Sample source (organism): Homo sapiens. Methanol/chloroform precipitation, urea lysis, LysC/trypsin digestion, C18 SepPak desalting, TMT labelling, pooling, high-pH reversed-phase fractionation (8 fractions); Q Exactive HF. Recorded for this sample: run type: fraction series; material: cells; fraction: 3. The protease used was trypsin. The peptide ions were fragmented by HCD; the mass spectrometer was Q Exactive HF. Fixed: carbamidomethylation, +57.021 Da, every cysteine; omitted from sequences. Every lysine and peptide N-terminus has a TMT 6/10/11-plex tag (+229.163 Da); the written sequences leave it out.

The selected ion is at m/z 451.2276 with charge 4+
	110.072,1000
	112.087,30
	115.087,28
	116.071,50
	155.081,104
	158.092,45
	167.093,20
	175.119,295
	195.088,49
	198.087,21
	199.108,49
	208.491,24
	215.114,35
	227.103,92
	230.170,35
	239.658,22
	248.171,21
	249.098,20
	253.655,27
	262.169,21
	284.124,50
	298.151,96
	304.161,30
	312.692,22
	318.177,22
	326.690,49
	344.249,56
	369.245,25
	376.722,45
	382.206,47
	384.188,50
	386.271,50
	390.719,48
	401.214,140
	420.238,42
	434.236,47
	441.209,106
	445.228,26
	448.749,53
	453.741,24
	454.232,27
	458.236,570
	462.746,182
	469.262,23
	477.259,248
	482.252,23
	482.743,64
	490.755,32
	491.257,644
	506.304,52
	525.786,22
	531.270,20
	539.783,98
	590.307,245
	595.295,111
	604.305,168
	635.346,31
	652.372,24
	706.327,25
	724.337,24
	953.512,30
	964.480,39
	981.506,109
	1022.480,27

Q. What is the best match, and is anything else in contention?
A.
  RHEQSGGPEHGPER 99%

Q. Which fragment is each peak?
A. y1 175.119 | y2 304.161 | y3 401.214 | y4 458.236 | y5 595.295 | y5++ 298.151 | y6 724.337 | b1 386.271 | b2++ 262.169 | b3 652.372 | b3++ 326.690 | b4++ 390.719 | b5++ 434.236 | b6++ 462.746 | b7 981.506 | b7++ 491.257 | b8++ 539.783 | b9++ 604.305 | y1-NH3 158.092 | y3-NH3 384.188 | y4-NH3 441.209 | y6-H2O 706.327 | b2-NH3 506.304 | b2-NH3++ 253.655 | b3-NH3 635.346 | b3-NH3++ 318.177 | b4-NH3++ 382.206 | b6-H2O++ 453.741 | b6-NH3++ 454.232 | b7-NH3 964.480 | b7-H2O++ 482.252 | b7-NH3++ 482.743 | b8-NH3++ 531.270 | a7 953.512 | internal-GP 155.081 | internal-HG-CO 167.093 | internal-HG 195.088 | internal-PE-CO 199.108 | internal-PE 227.103 | internal-GPE 284.124 | H immonium 110.072 | R-NH3 immonium 112.087 | intact tag 230.170

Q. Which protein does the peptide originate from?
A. pre-mRNA 3' end processing protein WDR33 (WDR33, Q9C0J8), residues 974 to 987.

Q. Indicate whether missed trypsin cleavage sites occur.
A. 1 left uncut: after R1.

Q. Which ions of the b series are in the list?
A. b1, b2, b3, b4, b5, b6, b7, b8 and b9.

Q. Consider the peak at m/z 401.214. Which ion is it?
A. m/z 401.214: y3, the last 3 residues (PER), charge 1+.